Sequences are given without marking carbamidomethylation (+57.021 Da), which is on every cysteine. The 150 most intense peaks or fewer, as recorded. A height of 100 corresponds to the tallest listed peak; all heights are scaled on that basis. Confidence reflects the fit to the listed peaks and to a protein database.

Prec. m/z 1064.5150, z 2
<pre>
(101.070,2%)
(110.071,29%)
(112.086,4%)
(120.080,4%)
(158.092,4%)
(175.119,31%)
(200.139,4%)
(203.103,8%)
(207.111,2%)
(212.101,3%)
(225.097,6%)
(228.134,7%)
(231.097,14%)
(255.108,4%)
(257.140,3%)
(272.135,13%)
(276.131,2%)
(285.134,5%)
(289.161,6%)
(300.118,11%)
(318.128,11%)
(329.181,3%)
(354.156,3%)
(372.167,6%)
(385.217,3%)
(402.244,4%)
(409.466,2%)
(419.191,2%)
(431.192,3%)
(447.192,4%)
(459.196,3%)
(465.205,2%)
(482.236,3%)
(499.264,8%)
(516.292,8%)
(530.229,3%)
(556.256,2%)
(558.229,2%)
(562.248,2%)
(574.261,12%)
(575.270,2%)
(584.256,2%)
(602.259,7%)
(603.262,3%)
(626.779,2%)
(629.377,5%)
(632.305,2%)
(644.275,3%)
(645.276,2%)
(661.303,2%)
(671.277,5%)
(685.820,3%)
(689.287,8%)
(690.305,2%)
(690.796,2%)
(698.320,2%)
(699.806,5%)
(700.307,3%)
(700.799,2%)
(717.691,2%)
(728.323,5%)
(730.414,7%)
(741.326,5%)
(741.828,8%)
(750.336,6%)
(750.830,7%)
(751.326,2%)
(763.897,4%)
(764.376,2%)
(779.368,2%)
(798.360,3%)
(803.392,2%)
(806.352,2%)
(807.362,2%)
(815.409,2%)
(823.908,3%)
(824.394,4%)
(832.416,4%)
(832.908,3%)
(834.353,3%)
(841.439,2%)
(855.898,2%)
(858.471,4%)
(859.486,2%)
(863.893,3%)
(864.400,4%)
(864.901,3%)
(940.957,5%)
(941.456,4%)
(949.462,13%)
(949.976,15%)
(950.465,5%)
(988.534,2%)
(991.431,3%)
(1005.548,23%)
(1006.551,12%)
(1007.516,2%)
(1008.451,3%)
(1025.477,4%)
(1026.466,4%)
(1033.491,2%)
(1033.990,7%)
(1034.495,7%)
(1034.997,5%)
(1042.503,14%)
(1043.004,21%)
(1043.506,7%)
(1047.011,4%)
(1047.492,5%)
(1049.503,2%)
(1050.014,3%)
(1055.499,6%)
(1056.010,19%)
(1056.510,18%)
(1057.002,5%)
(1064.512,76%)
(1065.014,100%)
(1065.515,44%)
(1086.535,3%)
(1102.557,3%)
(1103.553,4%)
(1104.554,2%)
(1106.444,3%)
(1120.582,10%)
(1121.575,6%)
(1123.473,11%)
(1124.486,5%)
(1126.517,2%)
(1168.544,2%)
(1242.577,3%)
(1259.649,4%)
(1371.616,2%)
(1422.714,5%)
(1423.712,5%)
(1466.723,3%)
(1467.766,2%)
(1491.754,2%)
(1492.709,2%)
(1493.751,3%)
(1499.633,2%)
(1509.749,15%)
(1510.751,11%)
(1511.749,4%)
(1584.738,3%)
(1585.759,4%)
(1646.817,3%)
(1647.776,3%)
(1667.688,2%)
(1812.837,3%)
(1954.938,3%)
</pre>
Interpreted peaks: y1 +R at 175.12; y2 +N at 289.16; y3 +L at 402.24; y4 +N at 516.29; y5 +I at 629.38; y6 +T at 730.41; y7 +Q at 858.47; y8 +F at 1005.55; y9 +D at 1120.58; y12++ +SYR at 763.90; y13++ +H at 832.42; y15++ +SF at 949.46; b2 +TE at 231.10; b3 +S at 318.13; b4 +F at 465.21; b5 +H at 602.26; b6 +S at 689.29; b8 +YR at 1008.45; b9 +D at 1123.47; b9++ at 562.25; b11++ +FQ at 699.81; b12 +T at 1499.63; b12++ at 750.34; b14++ +IN at 863.89; y1-NH3 at 158.09; y2-NH3 at 272.14; y3-NH3 at 385.22; y4-NH3 at 499.26; y7-NH3 at 841.44; y8-NH3 at 988.53; y9-H2O at 1102.56; y9-NH3 at 1103.55; y10-NH3 at 1259.65; y11-NH3 at 1422.71; y12-NH3 at 1509.75; y13-NH3 at 1646.82; y13-NH3++ at 823.91; y15-NH3++ at 940.96; b3-H2O at 300.12; b4-H2O at 447.19; b5-H2O at 584.26; b6-H2O at 671.28; b7-H2O at 834.35; b8-NH3 at 991.43; b9-NH3 at 1106.44; b10-H2O++ at 626.78; b11-H2O++ at 690.80; b12-H2O++ at 741.33; b12-NH3++ at 741.83; b13-NH3++ at 798.36; a2 at 203.10; a5 at 574.26; prec-H2O++ at 1055.50; prec-NH3++ at 1056.01; prec++ at 1064.51; internal IN-CO at 200.14; internal HS at 225.10; internal IN at 228.13; internal FH-CO at 257.14; internal FH at 285.13; internal TIN at 329.18; internal SFH-H2O at 354.16; internal SFH at 372.17; internal SFHS at 459.20; Q immonium at 101.07; H immonium at 110.07; R-NH3 immonium at 112.09; F immonium at 120.08; b5 iso1 at 603.26; b11++ iso1 at 700.31; b14++ iso1 at 864.40; b14++ iso2 at 864.90; y15-NH3++ iso1 at 941.46; y8 iso1 at 1006.55; prec-NH3++ iso1 at 1056.51; prec++ iso1 at 1065.01; prec++ iso2 at 1065.52; y9-NH3 iso1 at 1104.55; y9 iso1 at 1121.58; b9 iso1 at 1124.49; y11-NH3 iso1 at 1423.71; y12-NH3 iso1 at 1510.75; y12-NH3 iso2 at 1511.75
Possible identities:
1) TESFHSYRDFQTINLNR (prob. 0.99)
Calculated monoisotopic mass: 2127.0134 Da; Share of listed intensity explained: 75%; Observed mass: 2127.015 Da; Order not shown by the fragments: T1-E2, Y7-R8

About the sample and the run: Sample conditions: run type: standard. MS/MS fragmentation: HCD. No biological sample was used; the peptides were synthesised.